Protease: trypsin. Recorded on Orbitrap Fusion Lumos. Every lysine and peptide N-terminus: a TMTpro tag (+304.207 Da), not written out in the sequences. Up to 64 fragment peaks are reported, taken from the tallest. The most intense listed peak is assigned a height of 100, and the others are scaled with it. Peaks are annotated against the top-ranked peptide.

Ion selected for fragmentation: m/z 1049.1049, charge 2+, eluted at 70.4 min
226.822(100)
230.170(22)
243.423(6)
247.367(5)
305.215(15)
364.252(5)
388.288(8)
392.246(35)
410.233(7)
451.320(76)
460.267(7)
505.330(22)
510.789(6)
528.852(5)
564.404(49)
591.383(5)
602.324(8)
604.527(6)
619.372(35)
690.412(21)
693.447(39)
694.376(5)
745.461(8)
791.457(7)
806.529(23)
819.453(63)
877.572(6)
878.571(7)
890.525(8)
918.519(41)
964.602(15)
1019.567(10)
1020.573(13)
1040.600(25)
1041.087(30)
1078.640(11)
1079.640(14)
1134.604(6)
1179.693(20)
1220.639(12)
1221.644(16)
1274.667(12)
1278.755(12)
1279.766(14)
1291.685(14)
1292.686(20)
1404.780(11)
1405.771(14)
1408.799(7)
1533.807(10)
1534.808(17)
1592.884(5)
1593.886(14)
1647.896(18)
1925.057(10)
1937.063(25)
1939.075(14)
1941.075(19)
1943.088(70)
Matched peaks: y1 (451.320), y2 (564.404), y3 (693.447), y4 (806.529), y5 (877.572), y6 (964.602), y7 (1078.640), y8 (1179.693), y9 (1278.755), y12 (1592.884), b1 (392.246), b2 (505.330), b3 (619.372), b4 (690.412), b5 (819.453), b6 (918.519), b7 (1019.567), b9 (1220.639), b10 (1291.685), b11 (1404.780), b12 (1533.807), b10-NH3 (1274.667), a1 (364.252), a3 (591.383), a5 (791.457), a6 (890.525), precursor-NH3^2 (1040.600), whole tag (305.215), y5 iso1 (878.571), y7 iso1 (1079.640), b9 iso1 (1221.644), y9 iso1 (1279.766), b10 iso1 (1292.686), b12 iso1 (1534.808)
Suggested sequence: SINAEVTNSAIELK (prob. 0.99)
Modifications: only the fixed ones
Intensity explained: 62%
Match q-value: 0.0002
Precursor neutral mass: 2096.195 Da
Order not fixed by the main ion series: none